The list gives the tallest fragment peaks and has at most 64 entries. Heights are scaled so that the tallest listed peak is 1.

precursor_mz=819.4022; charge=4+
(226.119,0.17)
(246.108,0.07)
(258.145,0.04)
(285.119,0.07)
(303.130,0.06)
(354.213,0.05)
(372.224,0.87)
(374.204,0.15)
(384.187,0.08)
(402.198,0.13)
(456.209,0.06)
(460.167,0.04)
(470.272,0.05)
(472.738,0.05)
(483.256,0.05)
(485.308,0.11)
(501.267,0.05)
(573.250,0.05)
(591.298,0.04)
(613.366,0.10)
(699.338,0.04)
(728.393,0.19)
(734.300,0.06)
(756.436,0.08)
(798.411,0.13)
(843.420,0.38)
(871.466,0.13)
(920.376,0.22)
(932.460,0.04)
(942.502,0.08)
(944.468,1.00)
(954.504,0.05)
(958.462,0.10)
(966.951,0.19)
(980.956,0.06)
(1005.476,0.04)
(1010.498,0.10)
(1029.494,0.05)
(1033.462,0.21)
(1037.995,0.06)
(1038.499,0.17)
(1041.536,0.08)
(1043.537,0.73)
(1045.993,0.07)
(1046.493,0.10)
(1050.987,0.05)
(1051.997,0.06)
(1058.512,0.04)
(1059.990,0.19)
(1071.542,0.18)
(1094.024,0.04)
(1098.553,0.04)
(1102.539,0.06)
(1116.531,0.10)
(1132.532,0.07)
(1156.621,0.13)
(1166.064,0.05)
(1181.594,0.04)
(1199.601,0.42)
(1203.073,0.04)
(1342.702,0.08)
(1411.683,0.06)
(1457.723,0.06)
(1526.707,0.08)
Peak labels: internal-QP = 226.119, b3 = 246.108, y2-17 = 258.145, b4-18 = 285.119, b4 = 303.130, y3-18 = 354.213, y3 = 372.224, a5 = 374.204, b5-18 = 384.187, b5 = 402.198, internal-PDDK = 456.209, internal-TDDQ = 460.167, internal-VVRN(+0.98) = 470.272, y8^2+ = 472.738, b6-18 = 483.256, y4 = 485.308, b6 = 501.267, b12-18^2+ = 591.298, y5 = 613.366, y6 = 728.393, internal-PDDKYD = 734.300, b8 = 756.436, y7 = 843.420, b9 = 871.466, y15^2+ = 932.460, b10 = 942.502, y8 = 944.468, y24^3+ = 958.462, b18^2+ = 966.951, y26^3+ = 1010.498, y17-18^2+ = 1029.494, y17^2+ = 1038.499, y9 = 1043.537, b19-18^2+ = 1050.987, y28^3+ = 1058.512, b19^2+ = 1059.990, b11 = 1071.542, y18-17^2+ = 1094.024, b20^2+ = 1116.531, y10 = 1156.621, b21^2+ = 1166.064, b12-18 = 1181.594, b12 = 1199.601, y11 = 1342.702, b14 = 1411.683, y12 = 1457.723, b15 = 1526.707
Plausible peptides:
#1 TGSGVVVRN(+0.98)AEQPDDKYDWIVTDDQLPQK [very strong]
Modifications: deamidation on N9
Elemental formula: C142H220N38O51
Bond coverage: 22 of 28
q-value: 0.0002
From protein: Asparaginase (ansA, Q0KAG0)
Position in protein: 321-349
Organism: Cupriavidus necator
Residues whose order the peaks leave open: G2-S3, V7-R8, P13-D14, K16-Y17, P27-K29

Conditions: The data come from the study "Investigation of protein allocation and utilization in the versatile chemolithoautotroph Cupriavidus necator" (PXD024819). Material from Cupriavidus necator H16 was analysed. Sample conditions: strain: H16 (DSM 428); genome: GCA_000009285.2; material: whole cells; setting: chemostat steady state; medium: minimal medium, ammonium limitation (fructose carbon source); dilution rate: 0.20 per hour. Digest: trypsin. MS2 spectra: HCD, acquired on Q Exactive HF.